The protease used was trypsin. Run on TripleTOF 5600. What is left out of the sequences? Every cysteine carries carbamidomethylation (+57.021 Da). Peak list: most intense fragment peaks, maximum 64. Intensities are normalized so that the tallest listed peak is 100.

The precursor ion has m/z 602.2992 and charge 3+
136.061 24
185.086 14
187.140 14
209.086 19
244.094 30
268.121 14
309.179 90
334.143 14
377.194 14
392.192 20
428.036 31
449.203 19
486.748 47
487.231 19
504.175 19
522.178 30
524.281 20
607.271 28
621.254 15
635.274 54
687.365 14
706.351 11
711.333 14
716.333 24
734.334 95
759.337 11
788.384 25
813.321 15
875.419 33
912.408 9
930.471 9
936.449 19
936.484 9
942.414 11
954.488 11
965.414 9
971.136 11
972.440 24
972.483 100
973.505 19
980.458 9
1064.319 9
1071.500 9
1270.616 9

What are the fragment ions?
524.281 y(4), 788.384 y(6) +TY, 875.419 y(7) +S, 972.483 y(8) +P, 486.748 y(8)(2+), 244.094 b(3) +DGA, 522.178 b(5) +YD, 635.274 b(6) +L, 734.334 b(7) +V, 930.471 b(9) +VP, 504.175 b(5)-18, 716.333 b(7)-18, 449.203 int PSTY

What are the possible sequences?
DGAYDLVVPSTYYVDK
Estimated confidence: 99%

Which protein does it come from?
Spermidine/putrescine-binding periplasmic protein (potD, P0AFK9), residues 74 to 89.